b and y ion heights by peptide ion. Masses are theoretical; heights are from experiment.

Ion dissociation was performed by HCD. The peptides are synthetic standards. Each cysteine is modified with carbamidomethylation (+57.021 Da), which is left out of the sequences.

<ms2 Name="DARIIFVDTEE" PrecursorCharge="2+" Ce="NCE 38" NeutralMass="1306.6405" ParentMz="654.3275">
<masses>148.060 187.071 277.103 285.174 343.172 358.708 378.151 408.242 456.257 493.178 516.280 569.341 716.409 815.477 930.504 1031.552 1160.595</masses>
<heights>67.7 5.7 11.9 2.0 36.3 4.5 6.6 0.9 25.2 1.7 1.3 61.6 100.0 51.4 95.8 11.5 7.1</heights>
<label>"y1" "b2" "y2" "b5^2+" "b3" "b6^2+" "y3" "b7^2+" "b4" "y4" "b9^2+" "b5" "b6" "b7" "b8" "b9" "b10"</label>
</ms2>

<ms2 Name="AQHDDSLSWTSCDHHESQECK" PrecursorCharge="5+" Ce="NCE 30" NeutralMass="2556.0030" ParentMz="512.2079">
<masses>147.113 307.143 327.628 337.162 459.193 472.847 506.530 527.722 567.216 568.556 651.277 654.248 665.251 708.767 759.291 767.332 852.331 895.846 917.378</masses>
<heights>17.2 30.9 7.1 5.4 5.9 5.6 13.4 14.7 12.6 4.5 11.8 69.3 22.3 66.6 100.0 6.3 4.0 6.1 7.2</heights>
<label>"y1" "y2" "b6^2+" "b3" "y7^2+" "y11^3+" "y12^3+" "y8^2+" "b5" "y13^3+" "y5" "b6" "y10^2+" "y11^2+" "y12^2+" "b7" "y13^2+" "y14^2+" "y7"</label>
</ms2>

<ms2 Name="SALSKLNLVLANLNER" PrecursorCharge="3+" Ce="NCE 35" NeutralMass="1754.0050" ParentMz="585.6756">
<masses>159.076 175.119 266.148 272.160 304.162 323.169 357.711 358.688 359.193 414.253 415.230 418.204 463.787 487.287 520.329 521.306 531.289 555.848 600.372 645.331 698.917 714.414 716.369 742.433 798.975 827.499 829.453 834.494 926.567 928.521 1039.651 1041.605 1110.688 1155.648 1224.731 1268.732</masses>
<heights>44.0 28.2 1.0 13.2 9.6 3.1 8.8 1.7 8.4 19.1 4.2 35.3 7.0 4.6 1.7 2.4 26.1 0.6 8.6 64.2 2.1 30.5 87.0 3.1 2.5 52.7 100.0 0.3 18.4 12.1 1.8 2.5 0.4 4.6 0.3 2.5</heights>
<label>"b2" "y1" "y4^2+" "b3" "y2" "y5^2+" "b7^2+" "y6^2+" "b4" "b8^2+" "y7^2+" "y3" "b9^2+" "b5" "b10^2+" "y9^2+" "y4" "b11^2+" "b6" "y5" "y12^2+" "b7" "y6" "y13^2+" "y14^2+" "b8" "y7" "y15^2+" "b9" "y8" "b10" "y9" "b11" "y10" "b12" "y11"</label>
</ms2>

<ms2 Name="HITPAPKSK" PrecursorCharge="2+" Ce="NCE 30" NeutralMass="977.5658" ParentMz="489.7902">
<masses>147.113 234.145 251.150 352.198 416.737 459.293 520.288 530.330 627.382 728.430 745.436 841.514</masses>
<heights>23.8 26.6 86.3 21.1 1.8 38.0 19.6 6.2 38.1 100.0 6.0 19.4</heights>
<label>"y1" "y2" "b2" "b3" "b8^2+" "y4" "b5" "y5" "y6" "y7" "b7" "y8"</label>
</ms2>

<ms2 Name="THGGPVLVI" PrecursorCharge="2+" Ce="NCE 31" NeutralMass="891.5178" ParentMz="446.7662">
<masses>132.102 225.608 231.170 239.114 275.143 296.135 353.157 450.210 549.278 662.362 761.430</masses>
<heights>30.5 2.5 21.7 17.6 1.6 7.8 15.8 3.9 79.6 100.0 16.2</heights>
<label>"y1" "b5^2+" "y2" "b2" "b6^2+" "b3" "b4" "b5" "b6" "b7" "b8"</label>
</ms2>

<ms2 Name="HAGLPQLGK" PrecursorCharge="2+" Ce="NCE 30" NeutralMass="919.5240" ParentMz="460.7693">
<masses>147.113 204.134 209.103 238.634 266.125 302.664 317.218 359.206 379.209 476.262 542.330 604.320 655.414 712.435 717.404 774.426 783.472</masses>
<heights>40.3 73.5 100.0 6.2 15.0 20.1 39.9 3.0 70.4 13.0 74.7 64.2 4.5 76.7 22.2 18.6 74.8</heights>
<label>"y1" "y2" "b2" "b5^2+" "b3" "b6^2+" "y3" "b7^2+" "b4" "b5" "y5" "b6" "y6" "y7" "b7" "b8" "y8"</label>
</ms2>

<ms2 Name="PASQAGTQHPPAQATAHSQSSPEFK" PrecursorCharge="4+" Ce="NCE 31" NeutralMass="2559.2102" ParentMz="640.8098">
<masses>147.113 169.097 256.129 294.181 384.188 439.709 455.219 455.225 512.246 520.277 523.749 529.258 551.269 559.267 561.609 572.281 580.280 607.296 607.309 609.791 613.294 622.966 636.310 645.310 671.829 680.988 694.341 702.672 713.339 722.352 726.351 741.353 744.857 756.353 757.871 769.037 793.384 798.047 805.375 821.726 822.399 826.400 841.910 878.411 909.431 910.440 1046.490 1053.504 1089.022 1117.527</masses>
<heights>18.7 44.6 15.7 46.2 10.5 19.9 9.9 9.9 2.8 12.8 16.2 6.6 8.2 4.8 78.2 2.4 3.0 11.6 11.6 3.8 4.8 3.0 31.4 3.2 2.8 5.3 12.7 21.0 8.8 3.6 28.4 11.6 4.9 18.3 3.3 5.4 28.9 62.5 6.5 26.0 37.7 20.6 100.0 26.8 29.3 24.2 9.3 3.8 4.8 3.3</heights>
<label>"y1" "b2" "b3" "y2" "b4" "b9^2+" "y8^2+" "b5" "b6" "y4" "y9^2+" "y15^3+" "b17^3+" "y10^2+" "y16^3+" "b12^2+" "b18^3+" "y17^3+" "y5" "y11^2+" "b7" "b19^3+" "b13^2+" "y12^2+" "b14^2+" "b21^3+" "y6" "y20^3+" "b22^3+" "b15^2+" "y21^3+" "b8" "y14^2+" "b23^3+" "b16^2+" "y22^3+" "y15^2+" "y23^3+" "b24^3+" "y24^3+" "y7" "b17^2+" "y16^2+" "b9" "y8" "y17^2+" "y9" "y20^2+" "y21^2+" "y10"</label>
</ms2>

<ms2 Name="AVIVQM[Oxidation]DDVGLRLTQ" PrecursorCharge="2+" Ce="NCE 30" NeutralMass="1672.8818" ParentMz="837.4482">
<masses>147.076 171.113 248.124 284.197 361.208 383.265 508.772 511.324 517.309 582.290 630.393 646.319 657.348 658.359 687.415 695.853 713.890 752.395 773.386 786.483 888.413 901.510 987.482 1016.537 1044.503 1163.573 1291.631 1313.688 1390.699 1426.772 1503.784 1527.820</masses>
<heights>16.4 44.5 17.2 100.0 4.0 20.2 0.4 4.4 27.8 1.5 9.3 16.2 2.7 3.4 60.5 7.9 0.7 4.3 1.0 22.7 3.4 17.9 2.3 27.5 2.2 38.8 38.5 4.1 22.4 2.5 4.6 1.4</heights>
<label>"y1" "b2" "y2" "b3" "y3" "b4" "y9^2+" "b5" "y4" "y10^2+" "y5" "y11^2+" "b12^2+" "b6" "y6" "y12^2+" "b13^2+" "y13^2+" "b7" "y7" "b8" "y8" "b9" "y9" "b10" "y10" "y11" "b12" "y12" "b13" "y13" "b14"</label>
</ms2>

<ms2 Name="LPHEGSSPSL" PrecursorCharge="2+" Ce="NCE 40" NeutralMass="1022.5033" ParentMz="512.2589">
<masses>110.071 132.102 211.144 219.134 267.637 316.187 348.203 354.669 403.219 446.712 477.246 534.267 621.299 708.331 805.384 813.374 892.416 910.427</masses>
<heights>78.1 100.0 20.2 45.5 1.4 72.3 58.9 1.1 1.6 2.3 37.0 23.1 19.6 75.0 2.2 2.2 8.5 3.4</heights>
<label>"Imm-H" "y1" "b2" "y2" "b5^2+" "y3" "b3" "b7^2+" "y4" "b9^2+" "b4" "b5" "b6" "b7" "b8" "y8" "b9" "y9"</label>
</ms2>

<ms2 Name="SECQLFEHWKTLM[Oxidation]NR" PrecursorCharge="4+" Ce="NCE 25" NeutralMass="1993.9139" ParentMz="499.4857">
<masses>175.119 217.082 325.668 367.859 377.113 389.716 410.873 436.197 459.896 497.591 540.277 551.285 593.620 615.806 636.635 689.340 745.882 809.912</masses>
<heights>1.2 20.1 0.6 1.2 1.8 0.7 0.9 0.7 5.0 5.9 5.6 4.1 100.0 4.0 4.0 9.2 8.9 1.7</heights>
<label>"y1" "b2" "y5^2+" "y8^3+" "b3" "y6^2+" "y9^3+" "y3" "y10^3+" "y11^3+" "y12^3+" "y8^2+" "y13^3+" "y9^2+" "y14^3+" "y10^2+" "y11^2+" "y12^2+"</label>
</ms2>

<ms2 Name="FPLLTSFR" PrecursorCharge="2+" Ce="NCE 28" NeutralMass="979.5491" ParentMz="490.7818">
<masses>175.119 245.128 358.213 409.219 417.248 471.297 510.267 623.351 736.435 833.488</masses>
<heights>3.1 22.5 10.8 7.7 100.0 4.3 31.6 38.6 51.5 14.1</heights>
<label>"y1" "b2" "b3" "y3" "y7^2+" "b4" "y4" "y5" "y6" "y7"</label>
</ms2>

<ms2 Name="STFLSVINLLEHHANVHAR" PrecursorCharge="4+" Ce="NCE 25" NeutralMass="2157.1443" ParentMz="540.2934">
<masses>175.119 189.087 336.155 383.215 395.207 402.715 432.902 449.239 470.916 471.244 508.611 521.616 541.634 570.645 592.308 596.326 608.339 635.340 648.850 657.362 667.363 691.045 705.871 762.413 804.422 811.947 855.463 912.005</masses>
<heights>0.6 23.4 8.6 0.6 0.6 2.1 0.9 2.9 3.3 6.1 15.9 0.7 14.7 80.1 15.8 1.2 61.1 0.8 7.9 100.0 1.0 4.0 30.1 30.5 1.1 11.5 50.7 3.9</heights>
<label>"y1" "b2" "b3" "y3" "y10^3+" "y7^2+" "y11^3+" "b4" "y12^3+" "y8^2+" "y13^3+" "b14^3+" "y14^3+" "y15^3+" "y10^2+" "y5" "y16^3+" "b6" "y11^2+" "y17^3+" "y6" "y18^3+" "y12^2+" "y13^2+" "y7" "y14^2+" "y15^2+" "y16^2+"</label>
</ms2>

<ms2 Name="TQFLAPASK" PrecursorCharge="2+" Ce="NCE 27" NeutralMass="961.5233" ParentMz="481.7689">
<masses>147.113 230.114 234.145 305.182 367.216 377.182 402.235 431.245 473.272 490.266 561.303 586.356 733.424</masses>
<heights>10.4 92.9 3.8 1.2 2.0 17.1 36.1 3.8 43.4 2.0 2.9 33.3 100.0</heights>
<label>"y1" "b2" "y2" "y3" "y7^2+" "b3" "y4" "y8^2+" "y5" "b4" "b5" "y6" "y7"</label>
</ms2>

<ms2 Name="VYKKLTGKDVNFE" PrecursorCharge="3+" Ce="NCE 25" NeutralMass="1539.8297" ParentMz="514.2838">
<masses>148.060 260.168 263.139 295.129 316.710 367.234 391.234 395.745 409.172 455.219 459.792 511.761 517.306 519.329 566.840 575.809 623.861 639.856 697.396 721.388 733.461 790.482 808.384 909.431 918.577 1022.515 1033.604 1132.672 1150.610</masses>
<heights>100.0 0.3 12.0 54.9 2.5 1.6 1.3 0.2 1.5 0.8 1.8 0.3 5.6 1.9 12.6 1.7 39.0 18.5 42.4 16.7 1.3 0.2 1.5 1.1 0.2 0.7 0.4 1.2 0.4</heights>
<label>"y1" "b4^2+" "b2" "y2" "b5^2+" "b6^2+" "b3" "b7^2+" "y3" "y8^2+" "b8^2+" "y9^2+" "b9^2+" "b4" "b10^2+" "y10^2+" "b11^2+" "y11^2+" "b12^2+" "y12^2+" "b6" "b7" "y7" "y8" "b8" "y9" "b9" "b10" "y10"</label>
</ms2>